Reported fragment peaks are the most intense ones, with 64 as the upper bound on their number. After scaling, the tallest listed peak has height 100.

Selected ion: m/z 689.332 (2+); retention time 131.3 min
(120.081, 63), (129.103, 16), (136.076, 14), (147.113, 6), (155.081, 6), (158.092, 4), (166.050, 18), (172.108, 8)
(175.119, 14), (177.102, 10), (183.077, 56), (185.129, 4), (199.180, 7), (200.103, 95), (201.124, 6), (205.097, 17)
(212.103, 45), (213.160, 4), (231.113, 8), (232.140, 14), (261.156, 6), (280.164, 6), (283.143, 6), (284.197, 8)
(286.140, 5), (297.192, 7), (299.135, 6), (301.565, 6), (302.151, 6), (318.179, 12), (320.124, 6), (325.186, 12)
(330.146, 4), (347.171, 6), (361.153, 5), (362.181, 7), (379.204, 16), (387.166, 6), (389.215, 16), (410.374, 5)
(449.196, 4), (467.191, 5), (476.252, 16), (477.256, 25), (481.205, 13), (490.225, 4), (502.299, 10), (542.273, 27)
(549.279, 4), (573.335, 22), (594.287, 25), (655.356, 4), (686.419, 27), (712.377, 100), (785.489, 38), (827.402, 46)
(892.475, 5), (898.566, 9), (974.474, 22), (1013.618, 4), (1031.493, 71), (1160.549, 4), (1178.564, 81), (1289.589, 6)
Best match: AQFGFDGLYFGR
How sure: 99%
Close rivals: none
Mods: none | Formula: C66H88N16O17 | Cleavages seen: 9 of 11 | Residues whose order the peaks leave open: A1-Q2, Y9-F10
Assignments: y6 = 712.377, b2 = 200.103, y10 = 1178.564, y9 = 1031.493, F immonium = 120.081, b2-NH3 = 183.077, y7 = 827.402, y4 = 542.273, y8 = 974.474, int. FG = 205.097, y1 = 175.119, Y immonium = 136.076, y2 = 232.140, int. FG-CO = 177.102, a2 = 172.108, y3-NH3 = 362.181, int. GFD = 320.124, y11-NH3 = 1289.589, b4-NH3 = 387.166, b3 = 347.171, int. DGL = 286.140, int. FGFD = 467.191, y5 = 655.356, b3-NH3 = 330.146, y10-H2O = 1160.549, y1-NH3 = 158.092

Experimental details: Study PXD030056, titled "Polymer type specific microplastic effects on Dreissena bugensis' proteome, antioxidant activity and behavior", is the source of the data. The specimen is from Dreissena rostriformis bugensis. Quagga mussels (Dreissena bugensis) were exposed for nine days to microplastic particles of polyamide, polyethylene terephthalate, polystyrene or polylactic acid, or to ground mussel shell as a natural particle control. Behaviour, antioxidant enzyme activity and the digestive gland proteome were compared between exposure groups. Proteolysis was carried out with trypsin. The instrument in this experiment was Q Exactive HF-X.